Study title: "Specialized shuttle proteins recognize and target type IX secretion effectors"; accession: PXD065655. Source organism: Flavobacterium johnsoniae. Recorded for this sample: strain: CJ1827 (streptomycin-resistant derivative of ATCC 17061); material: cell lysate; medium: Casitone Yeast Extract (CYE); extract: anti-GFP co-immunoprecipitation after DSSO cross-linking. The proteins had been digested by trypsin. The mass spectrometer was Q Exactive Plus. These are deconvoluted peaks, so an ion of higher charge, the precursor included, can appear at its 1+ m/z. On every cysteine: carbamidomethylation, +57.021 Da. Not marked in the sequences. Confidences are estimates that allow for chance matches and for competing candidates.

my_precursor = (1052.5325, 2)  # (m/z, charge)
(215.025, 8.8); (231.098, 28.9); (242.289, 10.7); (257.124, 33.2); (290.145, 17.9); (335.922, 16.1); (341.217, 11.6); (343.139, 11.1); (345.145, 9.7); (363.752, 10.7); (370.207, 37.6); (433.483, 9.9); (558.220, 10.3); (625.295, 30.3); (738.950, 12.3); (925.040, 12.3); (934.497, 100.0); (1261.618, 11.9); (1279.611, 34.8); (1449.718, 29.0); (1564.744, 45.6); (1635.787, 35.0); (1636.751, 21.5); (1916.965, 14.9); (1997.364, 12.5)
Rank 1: GAQLVADGLETDPIVFTSN[Deamidated]R, 85% or something unlisted, 15%
PTMs: deamidation on N19 | Share of listed intensity explained: 70% | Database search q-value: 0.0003 | Precursor neutral mass: 2103.050 Da
Interpreted peaks: 290.15 y2, 625.30 y5, 934.50 y8, 1279.61 y11, 1449.72 y13, 1564.74 y14, 1635.79 y15, 257.12 b3, 370.21 b4, 231.10 int ET, 341.22 int QLV